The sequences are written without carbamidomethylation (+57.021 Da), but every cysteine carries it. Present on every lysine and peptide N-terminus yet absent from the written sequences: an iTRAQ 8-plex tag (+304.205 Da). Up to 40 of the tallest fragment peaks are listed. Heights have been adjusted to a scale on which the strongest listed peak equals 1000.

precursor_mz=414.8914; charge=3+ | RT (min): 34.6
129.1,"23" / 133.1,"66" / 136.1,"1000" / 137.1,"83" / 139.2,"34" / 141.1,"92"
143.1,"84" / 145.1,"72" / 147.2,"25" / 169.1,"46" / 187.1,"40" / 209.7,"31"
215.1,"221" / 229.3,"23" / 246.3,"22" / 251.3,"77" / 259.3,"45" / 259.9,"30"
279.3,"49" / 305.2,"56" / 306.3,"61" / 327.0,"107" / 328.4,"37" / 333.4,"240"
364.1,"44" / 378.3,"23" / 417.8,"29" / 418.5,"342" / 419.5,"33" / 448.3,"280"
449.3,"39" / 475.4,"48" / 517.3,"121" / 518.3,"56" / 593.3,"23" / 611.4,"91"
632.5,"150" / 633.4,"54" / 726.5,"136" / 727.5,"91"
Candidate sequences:
- LVDYDSAR	confident
Modified residues: only the fixed ones
Calculated monoisotopic mass: 1241.6559 Da
Explained intensity: 64%
Bonds covered: 6 of 7
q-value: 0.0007
Precursor neutral mass: 1241.652 Da
Order taken from the database: A7-R8
Annotated peaks: 136.1 imm(Y) | 418.5 b(1) | 448.3 y(4) | 333.4 y(3) | 632.5 b(3) | 726.5 y(6) | 517.3 b(2) | 611.4 y(5) | 306.3 y(5) 2+ | 518.3 b(2) iso1 | 633.4 b(3) iso1 | 449.3 y(4) iso1 | 419.5 b(1) iso1 | 229.3 y(2)-NH3 | 246.3 y(2)

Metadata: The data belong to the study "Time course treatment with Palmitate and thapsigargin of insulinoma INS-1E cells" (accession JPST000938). Taxonomy: Rattus rattus. Sample conditions: material: INS-1E insulinoma cells; strain: INS-1E. Proteins were proteolysed with trypsin. Recorded with CID fragmentation (instrument: LTQ Orbitrap Velos). Fragment m/z values are accurate only to about 0.5.